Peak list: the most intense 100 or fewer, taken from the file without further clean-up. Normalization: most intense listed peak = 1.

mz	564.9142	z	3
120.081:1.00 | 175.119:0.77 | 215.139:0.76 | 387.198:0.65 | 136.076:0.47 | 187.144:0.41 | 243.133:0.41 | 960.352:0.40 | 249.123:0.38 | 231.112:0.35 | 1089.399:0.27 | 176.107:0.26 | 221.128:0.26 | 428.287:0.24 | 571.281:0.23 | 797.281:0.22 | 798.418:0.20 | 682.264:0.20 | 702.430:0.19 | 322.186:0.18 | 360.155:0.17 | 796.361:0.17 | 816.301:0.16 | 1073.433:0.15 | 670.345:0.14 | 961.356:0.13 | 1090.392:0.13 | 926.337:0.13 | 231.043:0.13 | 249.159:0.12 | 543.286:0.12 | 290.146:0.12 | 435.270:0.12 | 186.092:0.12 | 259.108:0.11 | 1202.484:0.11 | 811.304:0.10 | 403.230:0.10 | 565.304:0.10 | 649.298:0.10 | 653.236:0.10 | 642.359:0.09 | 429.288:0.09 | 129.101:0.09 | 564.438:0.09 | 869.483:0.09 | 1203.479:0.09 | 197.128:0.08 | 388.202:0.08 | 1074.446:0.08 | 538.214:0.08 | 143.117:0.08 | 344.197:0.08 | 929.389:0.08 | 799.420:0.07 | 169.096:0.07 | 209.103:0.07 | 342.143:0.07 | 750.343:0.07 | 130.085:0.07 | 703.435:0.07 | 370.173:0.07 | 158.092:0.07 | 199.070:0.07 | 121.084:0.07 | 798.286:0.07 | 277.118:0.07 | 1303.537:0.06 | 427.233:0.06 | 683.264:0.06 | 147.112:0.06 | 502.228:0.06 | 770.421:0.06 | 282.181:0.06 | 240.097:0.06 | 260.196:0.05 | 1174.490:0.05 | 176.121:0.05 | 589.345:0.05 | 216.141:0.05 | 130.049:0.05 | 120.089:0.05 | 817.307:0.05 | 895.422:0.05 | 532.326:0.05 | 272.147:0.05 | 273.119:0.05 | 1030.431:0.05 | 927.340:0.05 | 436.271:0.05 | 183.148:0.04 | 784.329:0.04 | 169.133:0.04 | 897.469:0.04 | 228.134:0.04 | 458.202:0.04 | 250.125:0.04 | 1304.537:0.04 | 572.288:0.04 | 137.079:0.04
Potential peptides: {"IEFTLYDC[Glutathione]LDR": 0.90}
Modified residues: glutathionylation on C8; Monoisotopic mass: 1691.7171 Da; Explained intensity: 35%; Bond coverage: 9 of 10; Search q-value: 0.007; Taxon: Escherichia coli; Precursor neutral mass: 1691.721 Da
Peak identities:
y1	175.12
y2	290.15
y3	403.23
y4	811.30
y5	926.34
y6	1089.40
y7	1202.48
y8	1303.54
b2	243.13
y1-NH3	158.09
y2-NH3	273.12
a2	215.14
imm. F	120.08
imm. Y	136.08
imm. F iso1	121.08
imm. Y iso1	137.08
y1 iso1	176.12
a2 iso1	216.14
y5 iso1	927.34
y6 iso1	1090.39
y7 iso1	1203.48
y8 iso1	1304.54

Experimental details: The specimen is from Escherichia coli. The proteins had been digested by trypsin. Mass spectrometer Q Exactive, fragmentation HCD.